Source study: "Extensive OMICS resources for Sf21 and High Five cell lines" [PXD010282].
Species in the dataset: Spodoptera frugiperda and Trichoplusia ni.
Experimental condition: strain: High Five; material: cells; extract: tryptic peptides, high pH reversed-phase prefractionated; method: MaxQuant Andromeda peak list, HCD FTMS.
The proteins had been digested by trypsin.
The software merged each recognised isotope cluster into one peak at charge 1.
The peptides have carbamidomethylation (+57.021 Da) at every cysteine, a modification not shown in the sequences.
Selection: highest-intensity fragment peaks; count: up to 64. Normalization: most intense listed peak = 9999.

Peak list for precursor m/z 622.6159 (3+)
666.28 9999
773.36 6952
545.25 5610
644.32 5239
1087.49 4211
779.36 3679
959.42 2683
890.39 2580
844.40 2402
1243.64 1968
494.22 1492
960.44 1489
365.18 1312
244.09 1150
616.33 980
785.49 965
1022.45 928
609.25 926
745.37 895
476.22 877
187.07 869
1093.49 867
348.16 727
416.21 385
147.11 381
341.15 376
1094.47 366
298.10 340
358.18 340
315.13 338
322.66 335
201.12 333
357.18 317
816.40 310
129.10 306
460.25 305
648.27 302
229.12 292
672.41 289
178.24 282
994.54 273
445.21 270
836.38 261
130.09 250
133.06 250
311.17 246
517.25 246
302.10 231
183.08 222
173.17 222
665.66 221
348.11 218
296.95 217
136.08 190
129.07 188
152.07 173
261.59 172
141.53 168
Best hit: RMGAEVEADQLGDEW[+31.9898]K
Est. probability: 0.90
Modifications: dioxidation on W15
Formula: C77H120N22O30S
Precursor mass error: -0.1 ppm
Share of listed intensity explained: 85%
Backbone bonds with an ion: 12 of 15
Observed mass: 1864.826 Da
Order taken from the database: R1-A4
Marked peaks:
int(GA) 129.07
y1-H2O 129.10
y1-NH3 130.09
y1 147.11
int(AD) 187.07
int(EV-CO) 201.12
int(EV) 229.12
int(DQ) 244.09
int(GDE) 302.10
b6^2 322.66
y2-NH3 348.16
int(DQL) 357.18
y2 365.18
b4 416.21
y7-H2O^2 445.21
y3-H2O 476.22
y3 494.22
b5 545.25
y4 609.25
a6 616.33
b6 644.32
y5-H2O 648.27
y5 666.28
a7 745.37
b7 773.36
y6 779.36
a8 816.40
b8 844.40
y7-NH3 890.39
b9 959.42
y8 1022.45
b10 1087.49
y9 1093.49